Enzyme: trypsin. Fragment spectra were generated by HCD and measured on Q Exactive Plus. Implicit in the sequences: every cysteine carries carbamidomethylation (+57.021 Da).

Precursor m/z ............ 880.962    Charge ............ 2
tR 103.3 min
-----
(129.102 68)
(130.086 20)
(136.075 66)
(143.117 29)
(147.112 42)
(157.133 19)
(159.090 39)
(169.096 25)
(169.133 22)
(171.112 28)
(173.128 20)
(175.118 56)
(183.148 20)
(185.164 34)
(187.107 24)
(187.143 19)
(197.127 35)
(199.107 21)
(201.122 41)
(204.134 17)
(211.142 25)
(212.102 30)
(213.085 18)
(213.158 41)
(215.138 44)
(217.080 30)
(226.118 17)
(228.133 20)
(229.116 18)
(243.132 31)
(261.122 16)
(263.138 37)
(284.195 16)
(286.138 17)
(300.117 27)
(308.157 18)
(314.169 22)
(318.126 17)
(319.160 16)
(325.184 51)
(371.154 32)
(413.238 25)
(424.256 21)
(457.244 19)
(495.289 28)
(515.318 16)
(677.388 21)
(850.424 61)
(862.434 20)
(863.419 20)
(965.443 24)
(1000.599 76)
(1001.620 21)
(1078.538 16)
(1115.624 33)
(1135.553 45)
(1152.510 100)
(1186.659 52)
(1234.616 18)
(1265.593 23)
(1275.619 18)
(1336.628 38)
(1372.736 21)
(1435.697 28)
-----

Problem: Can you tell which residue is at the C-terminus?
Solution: That is lysine (K).

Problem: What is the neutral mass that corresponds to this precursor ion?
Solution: Multiplying (m/z − 1.00728) by 2 gives a neutral mass of 1759.909 Da.

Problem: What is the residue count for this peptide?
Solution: It contains 16 residues.

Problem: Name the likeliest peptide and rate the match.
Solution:
  SETAWADPLLTTSQLK (0.99)

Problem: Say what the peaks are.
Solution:
1000.599,y9
129.102,y1-H2O
1186.659,y11
147.112,y1
159.090,imm W
1115.624,y10
371.154,b4-H2O
217.080,b2
300.117,b3-H2O
1372.736,y12
130.086,y1-NH3
318.126,b3

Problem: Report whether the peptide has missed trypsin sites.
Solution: No, none.